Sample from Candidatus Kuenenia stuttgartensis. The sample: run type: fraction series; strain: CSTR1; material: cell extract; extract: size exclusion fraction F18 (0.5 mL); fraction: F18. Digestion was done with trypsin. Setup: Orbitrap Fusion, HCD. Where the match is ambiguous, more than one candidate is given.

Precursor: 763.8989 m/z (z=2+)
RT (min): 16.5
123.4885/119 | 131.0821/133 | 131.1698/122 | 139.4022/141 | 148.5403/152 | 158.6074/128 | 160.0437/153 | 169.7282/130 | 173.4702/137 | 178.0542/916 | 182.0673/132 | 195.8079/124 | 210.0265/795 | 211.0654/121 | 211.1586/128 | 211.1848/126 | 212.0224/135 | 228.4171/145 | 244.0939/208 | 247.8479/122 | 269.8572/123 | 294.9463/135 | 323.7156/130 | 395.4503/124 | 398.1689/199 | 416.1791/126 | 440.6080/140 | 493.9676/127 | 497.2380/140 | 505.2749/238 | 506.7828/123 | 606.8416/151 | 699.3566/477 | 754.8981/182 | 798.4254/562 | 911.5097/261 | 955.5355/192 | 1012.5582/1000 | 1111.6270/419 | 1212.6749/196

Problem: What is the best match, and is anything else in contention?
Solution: GADATVTIVH[Carbamidomethyl]TQTR
Assignment confidence: 0.90

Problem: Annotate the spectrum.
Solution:
244.0939: b3
398.1689: b5-H2O
416.1791: b5
497.2380: b6-H2O
505.2749: y4
506.7828: y8^2
606.8416: y10^2
699.3566: y5
754.8981: precursor-H2O^2
798.4254: y6
911.5097: y7
1012.5582: y8
1111.6270: y9
1212.6749: y10

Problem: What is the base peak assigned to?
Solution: m/z 1012.5582 is labelled y8, which refers to the last 8 residues (TIVHTQTR), charge 1+.

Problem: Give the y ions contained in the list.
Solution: y4, y5, y6, y7, y8, y9 and y10.